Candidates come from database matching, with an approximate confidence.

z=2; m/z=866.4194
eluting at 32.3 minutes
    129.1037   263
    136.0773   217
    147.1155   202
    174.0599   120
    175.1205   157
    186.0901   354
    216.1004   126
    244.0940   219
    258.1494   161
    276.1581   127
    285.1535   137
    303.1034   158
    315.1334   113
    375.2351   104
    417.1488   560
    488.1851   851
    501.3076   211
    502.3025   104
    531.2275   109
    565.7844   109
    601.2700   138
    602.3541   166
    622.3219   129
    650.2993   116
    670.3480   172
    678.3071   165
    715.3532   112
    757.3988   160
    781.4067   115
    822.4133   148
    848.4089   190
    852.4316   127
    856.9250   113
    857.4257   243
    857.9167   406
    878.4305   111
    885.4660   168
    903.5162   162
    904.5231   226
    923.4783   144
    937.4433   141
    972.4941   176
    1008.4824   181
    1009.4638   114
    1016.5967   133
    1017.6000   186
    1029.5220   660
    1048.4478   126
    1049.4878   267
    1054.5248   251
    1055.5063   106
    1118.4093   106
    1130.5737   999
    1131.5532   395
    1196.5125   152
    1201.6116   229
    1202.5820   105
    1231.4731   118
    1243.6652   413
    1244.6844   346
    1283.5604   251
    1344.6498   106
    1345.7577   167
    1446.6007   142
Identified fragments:
129.1037,y1-H2O
136.0773,Imm-Y
147.1155,y1
258.1494,y2-H2O
276.1581,y2
531.2275,b4
781.4067,y7
852.4316,y8
923.4783,y9
1054.5248,y10
1201.6116,y11
Peptide matches:
- YTEHFMAAGYTAIEK (fairly confident)
PTMs: none | Calculated monoisotopic mass: 1730.7974 Da | Explained intensity: 14% | Bonds covered: 7 of 14 | From protein: Ephrin type-A receptor 2 (EPHA2, P29317) | Residues: 921-935 | Protein's organism: Homo sapiens | Peptide ends: one end was not made by the enzyme | Order not shown by the fragments: Y1-H4, G9-I13

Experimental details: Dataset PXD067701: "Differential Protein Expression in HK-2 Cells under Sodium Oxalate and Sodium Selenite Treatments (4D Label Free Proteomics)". The sample was sourced from Homo sapiens. Experimental condition: strain: HK-2; material: cells. For digestion, trypsin was used. MS2 spectra: HCD, acquired on Q Exactive.